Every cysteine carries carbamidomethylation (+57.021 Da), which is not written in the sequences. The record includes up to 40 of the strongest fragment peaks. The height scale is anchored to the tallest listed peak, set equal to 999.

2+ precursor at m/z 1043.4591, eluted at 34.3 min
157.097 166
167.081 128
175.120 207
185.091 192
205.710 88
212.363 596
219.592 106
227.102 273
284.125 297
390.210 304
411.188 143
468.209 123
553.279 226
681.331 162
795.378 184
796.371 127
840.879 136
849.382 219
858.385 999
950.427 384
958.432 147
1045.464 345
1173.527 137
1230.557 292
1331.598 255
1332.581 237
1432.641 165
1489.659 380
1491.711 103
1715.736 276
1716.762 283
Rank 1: GEPSPEGTTGQSYNQYSQR - 0.99
Mods: none
Elemental formula: C86H128N26O35
Calculated monoisotopic mass: 2084.9035 Da
Mass error: +0.1 ppm
From protein: Fibronectin (FN1, P02751)
Observed mass: 2084.904 Da
Cleavage: one end was not made by the enzyme
Peak annotations: 175.12 y1; 390.21 y3; 553.28 y4; 681.33 y5; 795.38 y6; 958.43 y7; 1045.46 y8; 1173.53 y9; 1230.56 y10; 1331.60 y11; 1432.64 y12; 1489.66 y13; 1715.74 y15; 858.39 y15^2+; 950.43 y17^2+; 284.13 b3; 468.21 b5; 849.38 y15-18^2+; 157.10 internal-PS-28; 167.08 internal-PS-18; 185.09 internal-PS; 227.10 internal-EP; 411.19 internal-EPSP

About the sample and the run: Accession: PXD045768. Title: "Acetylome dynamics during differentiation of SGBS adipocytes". The analysed material came from Homo sapiens. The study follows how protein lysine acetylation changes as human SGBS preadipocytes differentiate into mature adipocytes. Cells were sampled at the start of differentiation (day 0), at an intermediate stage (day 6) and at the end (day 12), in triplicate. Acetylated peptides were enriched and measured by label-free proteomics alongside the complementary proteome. Cleaved with trypsin. Source instrument: Q Exactive HF.